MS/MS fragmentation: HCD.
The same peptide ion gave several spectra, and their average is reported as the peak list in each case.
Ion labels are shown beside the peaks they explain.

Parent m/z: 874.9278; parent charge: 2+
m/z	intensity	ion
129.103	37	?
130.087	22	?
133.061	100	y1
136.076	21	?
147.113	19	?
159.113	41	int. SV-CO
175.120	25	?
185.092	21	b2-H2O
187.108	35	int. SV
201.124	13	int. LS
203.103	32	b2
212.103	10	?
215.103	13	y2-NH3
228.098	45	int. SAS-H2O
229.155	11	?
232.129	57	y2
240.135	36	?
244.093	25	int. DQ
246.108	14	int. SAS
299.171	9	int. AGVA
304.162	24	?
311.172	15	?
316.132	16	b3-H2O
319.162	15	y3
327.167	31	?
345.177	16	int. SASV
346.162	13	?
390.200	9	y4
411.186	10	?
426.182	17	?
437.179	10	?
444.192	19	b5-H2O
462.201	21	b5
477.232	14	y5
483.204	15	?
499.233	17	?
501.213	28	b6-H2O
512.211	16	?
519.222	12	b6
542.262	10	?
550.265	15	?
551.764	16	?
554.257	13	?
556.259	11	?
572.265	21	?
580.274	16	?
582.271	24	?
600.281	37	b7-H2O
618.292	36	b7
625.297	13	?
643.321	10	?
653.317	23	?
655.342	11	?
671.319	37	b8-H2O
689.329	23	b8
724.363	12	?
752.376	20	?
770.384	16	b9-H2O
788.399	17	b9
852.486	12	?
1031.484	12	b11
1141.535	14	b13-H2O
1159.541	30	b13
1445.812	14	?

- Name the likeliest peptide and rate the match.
  TTMGAGVAVDQAGLSASVN [99%]

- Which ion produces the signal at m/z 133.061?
  What appears at m/z 133.061 is y1, namely the last residue (N), charge 1+.

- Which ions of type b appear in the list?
  b2, b5, b6, b7, b8, b9, b11 and b13.

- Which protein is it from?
  Large ribosomal subunit protein uL1 (rplA, P0A7L0), residues 216 to 234.